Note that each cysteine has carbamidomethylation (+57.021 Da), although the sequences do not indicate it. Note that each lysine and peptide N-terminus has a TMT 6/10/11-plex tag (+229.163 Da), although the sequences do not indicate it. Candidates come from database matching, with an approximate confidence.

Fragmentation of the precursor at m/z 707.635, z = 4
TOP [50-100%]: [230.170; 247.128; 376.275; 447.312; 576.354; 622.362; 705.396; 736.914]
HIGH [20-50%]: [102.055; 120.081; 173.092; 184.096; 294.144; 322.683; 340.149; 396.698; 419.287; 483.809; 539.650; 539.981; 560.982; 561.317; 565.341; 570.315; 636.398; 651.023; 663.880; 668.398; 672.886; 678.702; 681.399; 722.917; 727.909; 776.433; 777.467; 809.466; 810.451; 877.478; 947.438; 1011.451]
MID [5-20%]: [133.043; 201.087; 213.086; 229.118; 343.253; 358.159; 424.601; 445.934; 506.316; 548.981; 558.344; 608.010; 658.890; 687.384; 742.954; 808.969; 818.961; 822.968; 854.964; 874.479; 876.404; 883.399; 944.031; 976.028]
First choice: KKM[+15.9949]EDGVGCLETAEEAK
Conf.: almost certain
Modifications: oxidation on M3 | Molecular formula: C109[13C]16H211N25[15N]4O39S2 | Explained intensity: 34% | Backbone bonds with an ion: 9 of 16 | From protein: Myosin-9 (Myh9, Q8VDD5) | Location: 1371-1387 | Precursor neutral mass: 2826.511 Da
Ion assignments: 102.055 is imm(E); 133.043 is imm(C(cam)); 230.170 is intact tag; 376.275 is y1; 445.934 is b5(3+); 447.312 is y2; 558.344 is y3-18; 570.315 is b9(3+); 576.354 is y3; 608.010 is b10(3+); 651.023 is b11(3+); 668.398 is b5(2+); 687.384 is y4-18; 705.396 is y4; 776.433 is y5; 854.964 is b9(2+); 877.478 is y6; 976.028 is b11(2+)

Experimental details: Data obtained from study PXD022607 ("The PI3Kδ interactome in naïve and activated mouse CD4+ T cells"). Source organism: Mus musculus. The sample: material: CD4+ T cell blasts; extract: streptavidin affinity purification; mixed: p110δ-AviTag vs control pull-down, unstimulated vs TCR-stimulated. Digestion was done with trypsin. Acquisition: HCD on Q Exactive Plus.